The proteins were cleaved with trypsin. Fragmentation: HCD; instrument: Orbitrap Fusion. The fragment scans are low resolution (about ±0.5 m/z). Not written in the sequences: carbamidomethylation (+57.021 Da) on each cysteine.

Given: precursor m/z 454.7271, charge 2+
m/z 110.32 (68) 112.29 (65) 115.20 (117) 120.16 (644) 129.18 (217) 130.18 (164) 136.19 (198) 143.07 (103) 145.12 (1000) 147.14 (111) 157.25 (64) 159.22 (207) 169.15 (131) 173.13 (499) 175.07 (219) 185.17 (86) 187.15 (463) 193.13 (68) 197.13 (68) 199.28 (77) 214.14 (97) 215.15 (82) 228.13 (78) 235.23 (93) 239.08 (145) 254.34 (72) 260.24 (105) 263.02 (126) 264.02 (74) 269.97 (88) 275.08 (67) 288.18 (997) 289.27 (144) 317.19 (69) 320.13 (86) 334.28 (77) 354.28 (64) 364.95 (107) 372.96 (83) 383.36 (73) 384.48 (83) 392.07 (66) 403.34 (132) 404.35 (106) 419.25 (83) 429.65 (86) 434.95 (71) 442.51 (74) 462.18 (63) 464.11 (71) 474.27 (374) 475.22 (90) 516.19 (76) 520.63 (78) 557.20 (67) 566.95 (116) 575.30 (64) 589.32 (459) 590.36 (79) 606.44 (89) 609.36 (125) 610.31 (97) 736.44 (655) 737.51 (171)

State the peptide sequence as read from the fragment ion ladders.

For the precursor at m/z 454.7271 in charge state 2+, the neutral mass is 907.440 Da.

Stepping through the y ions from the C-terminus, beginning from water plus a proton (19.018):
y1 175.07: +156.05 = R
y2 288.18: +113.11 = L/I
y3 403.34: +115.16 = D
y4 474.27: +70.93 = A
y5 589.32: +115.05 = D
y6 736.44: +147.12 = F
Last y -> MH+ (whole peptide): 172.01 = a gap that may be A + T, or D + G (this step gives no order)

b series read N-terminus first; origin at a proton (1.007):
b2 173.13: +172.12 = a gap that may be A + T, or D + G (this step gives no order)
b3 320.13: +147.00 = F

What the steps support is <172.12>FDADLR; they leave the rest open. L stands for leucine or isoleucine, which have the same mass.

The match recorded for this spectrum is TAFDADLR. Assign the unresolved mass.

- TA: calculated 172.085, observed 172.12
Peptide mass: 907.440 Da (calculated).

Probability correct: 99%
Labelled peaks:
immonium F: 120.16
a2: 145.12
b2: 173.13
y1: 175.07
y2: 288.18
b3: 320.13
y3: 403.34
y4: 474.27
y4 13C: 475.22
y5: 589.32
y5 13C: 590.36
y6: 736.44
y6 13C: 737.51